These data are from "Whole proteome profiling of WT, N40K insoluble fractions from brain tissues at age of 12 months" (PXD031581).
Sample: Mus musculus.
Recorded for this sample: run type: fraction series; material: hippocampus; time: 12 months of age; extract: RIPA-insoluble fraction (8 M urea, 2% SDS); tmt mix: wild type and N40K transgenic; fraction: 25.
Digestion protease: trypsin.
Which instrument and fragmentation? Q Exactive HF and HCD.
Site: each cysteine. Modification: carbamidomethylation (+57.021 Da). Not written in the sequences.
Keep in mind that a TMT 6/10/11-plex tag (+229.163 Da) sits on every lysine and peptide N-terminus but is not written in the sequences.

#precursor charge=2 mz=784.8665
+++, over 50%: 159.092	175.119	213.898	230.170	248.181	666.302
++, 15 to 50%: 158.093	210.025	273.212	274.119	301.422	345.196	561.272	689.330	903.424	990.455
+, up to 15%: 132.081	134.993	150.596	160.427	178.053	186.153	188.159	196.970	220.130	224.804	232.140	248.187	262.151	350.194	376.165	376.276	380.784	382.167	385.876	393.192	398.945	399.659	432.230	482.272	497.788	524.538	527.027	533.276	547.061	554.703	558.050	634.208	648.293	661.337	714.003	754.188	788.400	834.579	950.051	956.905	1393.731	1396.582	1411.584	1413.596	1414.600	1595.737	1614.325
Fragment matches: 175.119: y1 +R | 262.151: y2 +S | 393.192: y3 +M | 666.302: y5 +SW | 345.196: b1 +D | 432.230: b2 +S | 561.272: b3 +E | 689.330: b4 +Q | 788.400: b5 +V | 903.424: b6 +D | 990.455: b7 +S | 158.093: y1-17 | 376.165: y3-17 | 648.293: y5-18 | 382.167: y6-18(2+) | 533.276: a3 | 661.337: a4 | 274.119: int. SW | 159.092: W immonium | 230.170: intact tag
Ranking:
1) DSEQVDSWMSR [firm, 99%]
Calculated mass: 1567.7140 Da; Precursor error: +2.9 ppm; Explained intensity: 54%; Bonds covered: 10 of 10; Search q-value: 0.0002; Protein: Spectrin alpha chain, erythrocytic 1 (Spta1, P08032); Taxon: Mus musculus; Order taken from the database: none